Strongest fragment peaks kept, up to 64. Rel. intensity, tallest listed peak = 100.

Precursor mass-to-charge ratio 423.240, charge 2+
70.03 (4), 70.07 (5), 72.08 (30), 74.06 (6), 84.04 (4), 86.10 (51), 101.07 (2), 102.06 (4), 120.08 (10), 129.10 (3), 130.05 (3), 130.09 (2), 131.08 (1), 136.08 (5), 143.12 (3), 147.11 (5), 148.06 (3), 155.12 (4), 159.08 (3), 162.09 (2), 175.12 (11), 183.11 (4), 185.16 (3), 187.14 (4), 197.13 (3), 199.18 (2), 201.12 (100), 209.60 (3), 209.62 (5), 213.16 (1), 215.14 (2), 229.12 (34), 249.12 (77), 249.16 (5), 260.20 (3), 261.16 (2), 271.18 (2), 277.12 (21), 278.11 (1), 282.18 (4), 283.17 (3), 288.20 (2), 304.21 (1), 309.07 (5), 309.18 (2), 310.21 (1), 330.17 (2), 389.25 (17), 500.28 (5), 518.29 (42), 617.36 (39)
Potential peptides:
  DLVTELR [medium]
  DLVETLR [very low]
Two adjacent residues could be the other way round.
Neutral mass: 844.465 Da
Interpreted peaks for the leading candidate: 72.08 = immonium V, 74.06 = immonium T, 84.04 = immonium E-H2O, 86.10 = immonium L/I, 102.06 = immonium E, 175.12 = y1, 185.16 = LV-CO internal, 201.12 = a2, 213.16 = LV internal, 229.12 = b2, 271.18 = y2-NH3, 288.20 = y2, 309.18 = y5++, 330.17 = VTE internal, 500.28 = y4-H2O, 518.29 = y4, 617.36 = y5

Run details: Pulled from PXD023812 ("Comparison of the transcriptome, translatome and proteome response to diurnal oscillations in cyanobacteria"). organism=Synechocystis sp. PCC 6803 substr. GT-I. The sample: strain: PCC 6803 substrain GT-I; material: cells; medium: BG-11; setting: turbidostat photobioreactor, artificial day-night light regime, 7% CO2. Digest: trypsin. Spectra were acquired by HCD fragmentation; the instrument was Q Exactive HF.